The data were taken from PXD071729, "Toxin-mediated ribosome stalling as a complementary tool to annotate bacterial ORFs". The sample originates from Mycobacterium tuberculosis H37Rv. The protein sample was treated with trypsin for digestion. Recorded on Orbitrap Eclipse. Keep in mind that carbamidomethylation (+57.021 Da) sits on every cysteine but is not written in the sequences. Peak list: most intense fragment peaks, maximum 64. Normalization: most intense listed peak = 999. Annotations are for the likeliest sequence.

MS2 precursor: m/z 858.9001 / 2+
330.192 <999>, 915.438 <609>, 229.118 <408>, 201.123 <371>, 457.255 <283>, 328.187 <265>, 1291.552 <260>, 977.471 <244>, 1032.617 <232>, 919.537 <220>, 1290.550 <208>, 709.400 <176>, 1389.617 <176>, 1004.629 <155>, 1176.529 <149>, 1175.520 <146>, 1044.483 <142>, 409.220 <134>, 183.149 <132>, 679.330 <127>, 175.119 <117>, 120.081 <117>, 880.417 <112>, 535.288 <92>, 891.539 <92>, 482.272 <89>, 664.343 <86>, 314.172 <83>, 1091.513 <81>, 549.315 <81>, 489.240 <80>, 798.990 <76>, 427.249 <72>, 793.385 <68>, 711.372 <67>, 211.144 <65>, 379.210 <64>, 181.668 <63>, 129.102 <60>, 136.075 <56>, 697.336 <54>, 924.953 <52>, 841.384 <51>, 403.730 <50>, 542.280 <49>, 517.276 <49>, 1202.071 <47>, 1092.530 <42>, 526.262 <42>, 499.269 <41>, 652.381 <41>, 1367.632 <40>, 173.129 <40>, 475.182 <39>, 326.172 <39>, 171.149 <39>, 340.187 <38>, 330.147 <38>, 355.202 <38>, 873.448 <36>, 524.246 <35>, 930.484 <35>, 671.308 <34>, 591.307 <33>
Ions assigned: y1+ +R at 175.119, y3+ +AY at 409.220, y4+ +D at 524.246, y5+ +F at 671.308, y7+ +PF at 915.438, y8+ +E at 1044.483, y9+ +M at 1175.520, y10+ +D at 1290.550, y11+ +V at 1389.617, b2+ +DL at 229.118, b3+ +V at 328.187, b5+ +VD at 542.280, a2+ at 201.123, internal-VVD at 314.172, internal-VDME at 475.182, imm(F) at 120.081, imm(Y) at 136.075, y9+ 13C at 1176.529, y10+ 13C at 1291.552
Ranking:
1. DLVVDMEPFFDAYR	0.99
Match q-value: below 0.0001
Source protein: succinate dehydrogenase (sdhB, O53371)
Residues: 130-143
Organism: Mycobacterium tuberculosis
Order not fixed by the main ion series: D1-L2, P8-F9, A12-Y13
Likely interfering peptide: RLPDGLGPLLPLEADGKPIDFENPSEDAVFGR/4 at m/z 859.45, with y3+ at 379.210, b4+ at 482.272, y5+ at 549.315, b6+ at 652.381, y6+ at 664.343, b7+ at 709.400, y7+ at 793.385, y8+ at 880.417, b9+ at 919.537, y9+ at 977.471, b10+ at 1032.617, y10+ at 1091.513